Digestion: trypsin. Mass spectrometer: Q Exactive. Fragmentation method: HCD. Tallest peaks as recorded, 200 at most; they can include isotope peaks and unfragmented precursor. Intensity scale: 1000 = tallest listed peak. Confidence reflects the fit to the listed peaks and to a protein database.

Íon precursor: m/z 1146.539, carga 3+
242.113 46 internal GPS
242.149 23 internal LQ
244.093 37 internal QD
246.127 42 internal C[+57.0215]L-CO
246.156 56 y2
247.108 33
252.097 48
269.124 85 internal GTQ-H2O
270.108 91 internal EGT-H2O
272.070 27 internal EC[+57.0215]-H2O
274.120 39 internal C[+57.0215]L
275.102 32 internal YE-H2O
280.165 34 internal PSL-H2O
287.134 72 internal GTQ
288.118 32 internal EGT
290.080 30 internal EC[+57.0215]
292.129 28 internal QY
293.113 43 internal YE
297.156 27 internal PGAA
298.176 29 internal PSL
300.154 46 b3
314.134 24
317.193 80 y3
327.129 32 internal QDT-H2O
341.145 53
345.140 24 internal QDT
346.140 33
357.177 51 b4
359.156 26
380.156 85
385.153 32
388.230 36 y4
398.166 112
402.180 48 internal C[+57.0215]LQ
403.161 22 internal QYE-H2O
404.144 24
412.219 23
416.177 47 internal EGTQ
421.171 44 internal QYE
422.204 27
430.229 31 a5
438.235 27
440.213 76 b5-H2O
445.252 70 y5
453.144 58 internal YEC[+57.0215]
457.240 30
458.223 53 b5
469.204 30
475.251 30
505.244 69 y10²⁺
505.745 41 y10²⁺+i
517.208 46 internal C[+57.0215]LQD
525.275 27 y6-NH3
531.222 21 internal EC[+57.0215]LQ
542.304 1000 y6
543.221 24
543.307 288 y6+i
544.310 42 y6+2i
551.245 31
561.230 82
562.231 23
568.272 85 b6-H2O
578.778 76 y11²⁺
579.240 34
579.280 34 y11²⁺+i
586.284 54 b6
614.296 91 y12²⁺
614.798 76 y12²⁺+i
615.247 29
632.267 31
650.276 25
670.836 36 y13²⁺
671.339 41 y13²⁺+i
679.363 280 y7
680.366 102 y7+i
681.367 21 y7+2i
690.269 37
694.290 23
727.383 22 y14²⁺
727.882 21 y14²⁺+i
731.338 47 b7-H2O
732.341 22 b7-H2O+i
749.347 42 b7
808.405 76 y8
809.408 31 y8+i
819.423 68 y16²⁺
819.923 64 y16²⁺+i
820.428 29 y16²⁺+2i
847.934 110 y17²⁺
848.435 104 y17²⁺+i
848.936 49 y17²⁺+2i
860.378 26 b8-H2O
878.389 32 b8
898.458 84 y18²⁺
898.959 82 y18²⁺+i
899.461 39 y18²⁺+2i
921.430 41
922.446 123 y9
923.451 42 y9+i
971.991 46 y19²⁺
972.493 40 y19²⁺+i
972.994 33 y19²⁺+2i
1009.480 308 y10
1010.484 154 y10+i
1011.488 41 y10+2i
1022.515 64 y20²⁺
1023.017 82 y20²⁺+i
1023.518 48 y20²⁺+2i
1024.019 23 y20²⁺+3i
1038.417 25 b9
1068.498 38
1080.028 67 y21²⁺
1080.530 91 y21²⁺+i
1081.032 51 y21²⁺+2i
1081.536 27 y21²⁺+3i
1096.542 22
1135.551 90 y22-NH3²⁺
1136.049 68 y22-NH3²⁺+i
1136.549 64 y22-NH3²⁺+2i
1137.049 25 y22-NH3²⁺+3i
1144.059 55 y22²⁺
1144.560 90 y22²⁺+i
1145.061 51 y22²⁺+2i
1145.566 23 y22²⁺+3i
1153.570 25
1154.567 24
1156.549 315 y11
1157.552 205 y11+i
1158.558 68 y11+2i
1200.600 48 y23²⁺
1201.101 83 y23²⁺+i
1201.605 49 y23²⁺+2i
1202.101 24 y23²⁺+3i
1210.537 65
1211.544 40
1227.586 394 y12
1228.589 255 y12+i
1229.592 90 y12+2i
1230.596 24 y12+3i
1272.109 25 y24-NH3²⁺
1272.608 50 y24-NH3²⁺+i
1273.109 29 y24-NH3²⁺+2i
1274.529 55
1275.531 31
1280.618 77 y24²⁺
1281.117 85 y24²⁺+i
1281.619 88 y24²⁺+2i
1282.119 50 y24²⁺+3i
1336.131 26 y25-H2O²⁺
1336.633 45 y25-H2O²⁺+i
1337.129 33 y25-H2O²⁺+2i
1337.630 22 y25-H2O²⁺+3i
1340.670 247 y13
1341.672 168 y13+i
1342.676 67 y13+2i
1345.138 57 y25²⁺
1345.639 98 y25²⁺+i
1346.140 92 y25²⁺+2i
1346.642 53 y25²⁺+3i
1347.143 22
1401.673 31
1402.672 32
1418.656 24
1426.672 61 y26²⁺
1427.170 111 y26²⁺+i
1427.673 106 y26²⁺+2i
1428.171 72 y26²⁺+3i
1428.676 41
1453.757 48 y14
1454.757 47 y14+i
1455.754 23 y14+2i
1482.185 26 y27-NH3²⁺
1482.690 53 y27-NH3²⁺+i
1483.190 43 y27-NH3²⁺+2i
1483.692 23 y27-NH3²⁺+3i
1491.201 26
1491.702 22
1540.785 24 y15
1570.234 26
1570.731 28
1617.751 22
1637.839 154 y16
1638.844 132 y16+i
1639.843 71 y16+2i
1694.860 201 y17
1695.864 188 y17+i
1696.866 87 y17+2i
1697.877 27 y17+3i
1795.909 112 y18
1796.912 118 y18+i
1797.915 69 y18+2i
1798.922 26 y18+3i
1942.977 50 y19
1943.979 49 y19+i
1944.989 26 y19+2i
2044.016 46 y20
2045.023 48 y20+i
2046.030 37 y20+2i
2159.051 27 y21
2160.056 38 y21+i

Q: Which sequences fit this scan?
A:
  AVEGTQYEC[+57.0215]LQDTFTGPSLLAFSNEHPGAAAR, 0.99

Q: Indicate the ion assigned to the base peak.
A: Assignment for m/z 542.304: y6, i.e. the last 6 residues (PGAAAR), charge 1+.

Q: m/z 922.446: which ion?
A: The peak at m/z 922.446 belongs to y9, i.e. the last 9 residues (NEHPGAAAR), charge 1+.

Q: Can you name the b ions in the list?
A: b3, b4, b5, b6, b7, b8 and b9.

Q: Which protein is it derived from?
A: Large ribosomal subunit protein uL10 (rplJ, B6ENR5), residues 63 to 94.